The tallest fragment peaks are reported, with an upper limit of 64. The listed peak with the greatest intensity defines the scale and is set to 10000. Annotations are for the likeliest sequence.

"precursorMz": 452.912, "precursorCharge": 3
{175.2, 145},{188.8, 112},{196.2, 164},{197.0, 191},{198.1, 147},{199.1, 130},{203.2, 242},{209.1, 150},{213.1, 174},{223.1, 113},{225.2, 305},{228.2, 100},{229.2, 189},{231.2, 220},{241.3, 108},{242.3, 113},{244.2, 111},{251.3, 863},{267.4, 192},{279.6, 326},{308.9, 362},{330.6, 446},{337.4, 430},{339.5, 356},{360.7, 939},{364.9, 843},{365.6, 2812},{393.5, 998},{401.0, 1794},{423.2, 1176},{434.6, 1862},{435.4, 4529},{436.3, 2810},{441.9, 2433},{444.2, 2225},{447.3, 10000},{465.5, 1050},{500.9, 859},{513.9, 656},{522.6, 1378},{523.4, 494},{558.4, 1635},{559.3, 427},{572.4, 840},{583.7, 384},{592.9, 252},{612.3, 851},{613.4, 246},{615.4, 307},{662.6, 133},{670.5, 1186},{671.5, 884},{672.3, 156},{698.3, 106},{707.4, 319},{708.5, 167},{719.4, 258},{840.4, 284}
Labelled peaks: 444.2 y3 +LRR; 558.4 y4 +N; 401.0 y6(2+) +LE; 465.5 y7(2+) +E; 500.9 y8(2+) +A; 670.5 b6; 513.9 b9(2+) +ENL; 225.2 b2-17; 447.3 parent-18(3+); 559.3 y4 13C
Candidates: {"QLDAELENLRR": "98%"}
Modified residues: none
Molecular formula: C56H97N19O20
Matched intensity: 39%
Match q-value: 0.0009
Protein's organism: Synechocystis sp.
Observed mass: 1355.714 Da

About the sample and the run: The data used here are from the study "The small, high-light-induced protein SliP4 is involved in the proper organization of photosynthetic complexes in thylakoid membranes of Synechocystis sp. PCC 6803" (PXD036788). The origin of the sample is Synechocystis sp. PCC 6803. The proteins had been digested by trypsin. Note that the instrument was LTQ Orbitrap Velos. Fragments were measured at unit resolution, so match them within 0.5 m/z.